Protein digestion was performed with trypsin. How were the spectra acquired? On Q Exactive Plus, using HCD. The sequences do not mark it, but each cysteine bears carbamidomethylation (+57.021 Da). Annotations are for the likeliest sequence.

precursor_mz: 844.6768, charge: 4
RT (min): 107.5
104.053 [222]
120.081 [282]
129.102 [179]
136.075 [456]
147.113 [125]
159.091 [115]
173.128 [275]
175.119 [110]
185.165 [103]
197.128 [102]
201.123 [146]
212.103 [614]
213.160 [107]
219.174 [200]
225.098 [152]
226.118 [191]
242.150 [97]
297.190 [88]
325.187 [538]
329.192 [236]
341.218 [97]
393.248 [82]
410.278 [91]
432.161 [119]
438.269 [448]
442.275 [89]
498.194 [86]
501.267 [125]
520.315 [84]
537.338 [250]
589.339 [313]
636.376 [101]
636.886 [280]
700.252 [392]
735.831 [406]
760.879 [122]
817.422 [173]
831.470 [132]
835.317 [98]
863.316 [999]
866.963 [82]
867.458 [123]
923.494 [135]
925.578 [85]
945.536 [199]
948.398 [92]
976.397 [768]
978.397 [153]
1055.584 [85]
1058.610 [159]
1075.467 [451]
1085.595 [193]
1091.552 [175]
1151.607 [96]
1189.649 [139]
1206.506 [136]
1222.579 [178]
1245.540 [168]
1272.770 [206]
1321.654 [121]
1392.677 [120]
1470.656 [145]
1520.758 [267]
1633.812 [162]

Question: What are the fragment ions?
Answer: 147.113: y1+ +K; 589.339: y5+; 831.470: y7+ +NK; 1091.552: y9+ +ME; 1222.579: y10+ +M; 1321.654: y11+ +V; 1392.677: y12+ +A; 1520.758: y14+ +GA; 760.879: y14++; 817.422: y15++ +L; 866.963: y16++ +V; 923.494: y17++ +L; 1085.595: y20++ +PNI; 225.098: b2+ +SH; 498.194: b5+ +GSE; 700.252: b7+ +SD; 863.316: b8+ +Y; 432.161: b8++; 976.397: b9+ +I; 1075.467: b10+ +V; 1206.506: b11+ +M; 129.102: y1-H2O+; 835.317: a8+; 948.398: a9+; 185.165: int. IV-CO; 212.103: int. PN; 213.160: int. IV; 242.150: int. LGA; 325.187: int. PNI; 341.218: int. NIL; 438.269: int. PNIL; 537.338: int. PNILV; 104.053: immonium M; 136.075: immonium Y; 867.458: y16++ 13C

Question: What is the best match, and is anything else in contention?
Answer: SHGSESDYIVMPNILVLGAAVMMENKPMTLK
ID confidence: 99%

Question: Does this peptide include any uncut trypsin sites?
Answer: Count: 0.

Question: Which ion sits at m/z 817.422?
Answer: That peak, m/z 817.422, is y15++: the last 15 residues (LGAAVMMENKPMTLK), charge 2+.